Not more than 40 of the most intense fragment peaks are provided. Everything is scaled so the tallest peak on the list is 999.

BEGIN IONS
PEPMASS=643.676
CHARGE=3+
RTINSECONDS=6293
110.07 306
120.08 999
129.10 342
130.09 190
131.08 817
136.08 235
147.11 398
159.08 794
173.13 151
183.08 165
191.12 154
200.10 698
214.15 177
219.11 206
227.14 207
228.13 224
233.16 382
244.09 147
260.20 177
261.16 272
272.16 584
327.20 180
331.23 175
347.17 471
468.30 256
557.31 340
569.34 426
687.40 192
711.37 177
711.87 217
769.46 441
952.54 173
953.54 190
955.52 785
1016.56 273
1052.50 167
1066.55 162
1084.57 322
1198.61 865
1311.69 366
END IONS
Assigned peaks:
ion	m/z
y1	147.11
y2	260.20
y3	331.23
y4	468.30
y5	569.34
y7	769.46
y9	955.52
y10	1084.57
y11	1198.61
y12	1311.69
b2	159.08
b3	272.16
y1-18	129.10
y1-17	130.09
y10-18	1066.55
y13-18^2	711.37
y13-17^2	711.87
a2	131.08
int FA-28	191.12
int AQ	200.10
int FA	219.11
int IN	228.13
int LF-28	233.16
int NQ[Deamidated]	244.09
int LF	261.16
int FAQ	347.17
immonium H	110.07
immonium F	120.08
Suggested sequence: SALFAQINQ[Deamidated]GESITHALK
Est. probability: 75%
Alternative assignments: SALFAQIN[Deamidated]QGESITHALK (prob. 20%)
Source protein: Adenylyl cyclase-associated protein 1 (Cap1, P40124)
Precursor neutral mass: 1928.006 Da

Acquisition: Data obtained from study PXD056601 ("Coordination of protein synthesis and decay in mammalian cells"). Source species: Mus musculus. Digestion enzyme: trypsin. Tandem mass spectra were obtained on Orbitrap Exploris 480 by means of HCD fragmentation.